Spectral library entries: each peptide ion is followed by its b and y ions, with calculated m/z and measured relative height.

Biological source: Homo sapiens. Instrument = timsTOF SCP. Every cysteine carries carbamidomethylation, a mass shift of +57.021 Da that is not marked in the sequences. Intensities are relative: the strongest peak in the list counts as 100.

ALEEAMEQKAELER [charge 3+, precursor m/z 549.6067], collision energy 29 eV
417.246 49 y3
501.764 47 y8 2+
546.288 57 y4
602.803 100 y10 2+
617.325 65 y5
667.324 81 y11 2+
672.329 43 b12 2+
731.846 96 y12 2+
745.420 81 y6
1002.521 57 y8

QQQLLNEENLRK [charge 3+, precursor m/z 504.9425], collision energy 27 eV
257.124 41 b2
303.214 7 y2
330.195 42 y5 2+
385.183 38 b3
394.717 66 y6 2+
416.298 31 y3
451.738 76 y7 2+
498.267 100 b4
508.280 83 y8 2+
530.341 87 y4
564.822 54 y9 2+
611.351 35 b5
628.852 43 y10 2+
659.383 23 y5
683.857 28 b11 2+
692.881 47 y11 2+
725.394 46 b6
788.426 50 y6
902.469 59 y7
1015.553 20 y8
1128.637 18 y9

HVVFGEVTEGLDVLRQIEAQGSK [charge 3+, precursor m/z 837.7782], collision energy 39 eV
237.135 55 b2
291.166 26 y3
336.203 44 b3
483.271 43 b4
490.262 51 y5
540.293 46 b5
614.854 42 y11 2+
619.305 31 y6
669.336 65 b6
768.404 52 b7
1055.516 51 b10
1088.566 44 y20 2+
1138.100 100 y21 2+
1139.595 63 b21 2+
1187.634 55 y22 2+

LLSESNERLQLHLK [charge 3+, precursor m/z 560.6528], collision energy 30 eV
227.175 32 b2
260.197 14 y2
314.207 19 b3
397.256 27 y3
454.295 19 y7 2+
510.340 25 y4
575.838 26 y9 2+
619.354 40 y10 2+
638.398 14 y5
644.325 10 b6
683.875 28 y11 2+
727.392 100 y12 2+
751.482 30 y6
783.934 48 y13 2+
929.469 2 b8

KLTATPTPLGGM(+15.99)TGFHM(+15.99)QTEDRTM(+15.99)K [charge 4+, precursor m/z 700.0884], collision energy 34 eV
258.163 100 b5 2+
276.152 92 y4 2+
357.213 46 b7 2+
398.187 68 y6 2+
515.319 66 b5
551.297 51 y4
666.324 37 y5
713.419 98 b7
756.832 46 y12 2+
795.367 32 y6
807.356 57 y13 2+
810.472 32 b8
880.874 39 y14 2+
923.556 33 b9
937.895 61 y16 2+
994.437 67 y17 2+
1024.473 34 y8
1037.599 27 b11
1042.964 29 y18 2+
1142.014 33 y20 2+
1184.634 28 b12

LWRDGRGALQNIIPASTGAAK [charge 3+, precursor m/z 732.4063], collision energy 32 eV
534.288 94 y6
571.299 61 b4
702.378 100 y8
747.420 90 b13 2+
784.449 86 y16 2+
812.960 63 y17 2+
815.462 49 y9
925.505 56 b17 2+
954.016 50 b18 2+
1025.053 43 b20 2+
1025.564 92 b9
1041.564 56 y20 2+

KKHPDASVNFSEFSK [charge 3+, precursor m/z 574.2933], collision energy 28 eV
234.145 27 y2
257.197 14 b2
303.672 19 b5 2+
339.190 21 b6 2+
372.682 28 y6 2+
381.213 15 y3
382.706 15 b7 2+
394.256 24 b3
429.703 36 y7 2+
432.240 100 b8 2+
479.237 30 y8 2+
489.262 58 b9 2+
491.309 18 b4
510.256 21 y4
562.796 31 b10 2+
597.288 82 y5
606.312 20 b11 2+
606.336 16 b5
664.312 34 y12 2+
670.833 13 b12 2+
677.373 15 b6
732.841 28 y13 2+
744.356 50 y6
744.367 25 b13 2+
764.405 22 b7
787.884 14 b14 2+
796.889 21 y14 2+
858.399 74 y7
863.473 19 b8
957.468 9 y8
977.516 20 b9
1044.500 11 y9
1115.537 23 y10
1230.564 21 y11

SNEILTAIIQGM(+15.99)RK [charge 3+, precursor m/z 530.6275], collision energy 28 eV
331.125 81 b3
466.771 71 y8 2+
507.271 36 y4
517.295 65 y9 2+
573.837 93 y10 2+
630.379 95 y11 2+
635.329 100 y5
694.900 69 y12 2+
748.413 39 y6
861.497 44 y7

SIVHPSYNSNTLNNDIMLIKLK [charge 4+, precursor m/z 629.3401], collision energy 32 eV
373.254 16 y6 2+
388.292 72 y3
437.251 53 b4
449.725 64 b8 2+
501.376 58 y4
534.303 35 b5
544.331 79 y9 2+
600.786 72 b11 2+
601.352 100 y10 2+
614.460 84 y5
621.336 53 b6
657.328 39 b12 2+
657.894 93 y11 2+
708.418 64 y12 2+
745.500 47 y6
765.440 80 y13 2+
784.399 48 b7
808.956 16 y14 2+
858.585 31 y7
898.442 53 b8
985.474 21 b9
1087.654 23 y9
1200.564 45 b11
1201.697 38 y10

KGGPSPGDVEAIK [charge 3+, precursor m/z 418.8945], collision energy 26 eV
260.197 51 y2
331.234 100 y3
340.198 74 b4
414.727 99 y8 2+
427.230 83 b5
460.277 48 y4
559.345 56 y5
581.304 48 b7
674.372 59 y6
696.331 57 b8
731.393 37 y7
828.446 71 y8

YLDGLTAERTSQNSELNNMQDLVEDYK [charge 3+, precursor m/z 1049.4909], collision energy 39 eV
392.182 97 b3
425.203 100 y3
449.203 49 b4
554.246 67 y4
562.287 39 b5
627.787 74 y10 2+
725.352 67 b13 2+
766.398 71 y6
881.425 39 y7
1069.495 77 b19 2+
1133.524 91 b20 2+

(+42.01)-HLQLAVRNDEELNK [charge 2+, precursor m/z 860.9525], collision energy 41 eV
261.156 76 y2
374.240 100 y3
503.282 39 y4
632.325 38 y5
704.409 50 b6
747.352 43 y6
861.395 39 y7
1017.496 32 y8
1089.580 31 b9
1218.623 12 b10